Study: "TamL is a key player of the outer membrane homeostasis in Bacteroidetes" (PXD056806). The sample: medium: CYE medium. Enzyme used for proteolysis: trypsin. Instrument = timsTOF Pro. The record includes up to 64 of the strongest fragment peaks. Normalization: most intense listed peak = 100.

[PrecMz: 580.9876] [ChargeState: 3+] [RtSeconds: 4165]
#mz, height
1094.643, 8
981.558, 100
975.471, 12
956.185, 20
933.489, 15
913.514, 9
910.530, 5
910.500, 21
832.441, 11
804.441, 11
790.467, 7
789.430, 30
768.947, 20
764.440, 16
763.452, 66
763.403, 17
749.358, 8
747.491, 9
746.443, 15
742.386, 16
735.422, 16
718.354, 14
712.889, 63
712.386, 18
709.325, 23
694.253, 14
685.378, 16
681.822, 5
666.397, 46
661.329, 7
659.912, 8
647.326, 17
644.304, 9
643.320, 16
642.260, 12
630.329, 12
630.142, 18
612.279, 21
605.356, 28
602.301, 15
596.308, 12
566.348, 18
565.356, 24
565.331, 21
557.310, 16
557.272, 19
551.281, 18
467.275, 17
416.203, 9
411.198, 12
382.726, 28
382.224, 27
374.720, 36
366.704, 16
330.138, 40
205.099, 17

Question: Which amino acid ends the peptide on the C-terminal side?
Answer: Arginine, R.

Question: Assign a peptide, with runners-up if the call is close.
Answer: FGISQNIAFPTVYKR
Est. probability: 99%

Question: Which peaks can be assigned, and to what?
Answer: y4+ 565.356, y5+ 666.397, y6+ 763.452, y6++ 382.224, y7+ 910.500, y8+ 981.558, y9+ 1094.643, y12++ 712.386, y13++ 768.947, b2+ 205.099, b6+ 647.326, b7-H2O+ 742.386

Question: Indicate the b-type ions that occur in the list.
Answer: b2 and b6.

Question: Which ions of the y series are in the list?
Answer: y4, y5, y6, y7, y8, y9, y12 and y13.

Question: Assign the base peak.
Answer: At m/z 981.558: y8+, corresponding to the last 8 residues (AFPTVYKR), charge 1+.

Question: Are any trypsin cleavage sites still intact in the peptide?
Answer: missed=1; after K14.